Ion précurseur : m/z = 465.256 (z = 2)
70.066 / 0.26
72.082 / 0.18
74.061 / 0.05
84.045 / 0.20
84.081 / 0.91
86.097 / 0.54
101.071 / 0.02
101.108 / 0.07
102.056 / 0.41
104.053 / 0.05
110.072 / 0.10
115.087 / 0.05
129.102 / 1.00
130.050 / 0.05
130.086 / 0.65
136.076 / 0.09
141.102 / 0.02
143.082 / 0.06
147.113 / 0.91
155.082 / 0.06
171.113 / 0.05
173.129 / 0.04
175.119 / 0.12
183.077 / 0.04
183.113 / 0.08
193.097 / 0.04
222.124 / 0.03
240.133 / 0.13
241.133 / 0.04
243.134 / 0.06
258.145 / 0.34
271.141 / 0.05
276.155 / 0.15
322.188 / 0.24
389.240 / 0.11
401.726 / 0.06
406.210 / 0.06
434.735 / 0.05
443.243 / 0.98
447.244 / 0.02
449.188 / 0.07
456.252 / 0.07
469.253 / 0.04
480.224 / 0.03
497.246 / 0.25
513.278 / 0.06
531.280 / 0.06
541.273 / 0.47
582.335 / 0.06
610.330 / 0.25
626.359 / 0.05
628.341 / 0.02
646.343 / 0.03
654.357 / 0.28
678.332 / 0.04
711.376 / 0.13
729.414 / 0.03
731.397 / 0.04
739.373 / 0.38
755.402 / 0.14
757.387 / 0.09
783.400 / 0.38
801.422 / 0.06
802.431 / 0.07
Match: [Delta:H(2)C(2)]-TRQELEK
Estimated probability: 0.75
Peaks accounted for: 147.113 = y1, 276.155 = y2, 389.240 = y3, 646.343 = y5, 401.726 = y6²⁺, 541.273 = b4, 271.141 = b4²⁺, 654.357 = b5, 783.400 = b6, 129.102 = y1-H2O, 130.086 = y1-NH3, 258.145 = y2-H2O, 513.278 = a4, 626.359 = a5, 755.402 = a6, 456.252 = prec-H2O²⁺, 74.061 = immonium T, 84.045 = immonium E-H2O, 84.081 = immonium K-NH3, 86.097 = immonium L/I, 101.071 = immonium Q, 101.108 = immonium K, 102.056 = immonium E

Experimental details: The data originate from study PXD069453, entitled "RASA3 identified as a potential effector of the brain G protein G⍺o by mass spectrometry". Organism: Mus musculus. The sample: material: whole brain lysate immunoprecipitate; treatment: anti-Gαo IP, GDP; dose: 100 µM nucleotide; extract: gel plug in-gel tryptic digest. Proteins were cut into peptides with trypsin. Mass spectrometer: Q Exactive Plus.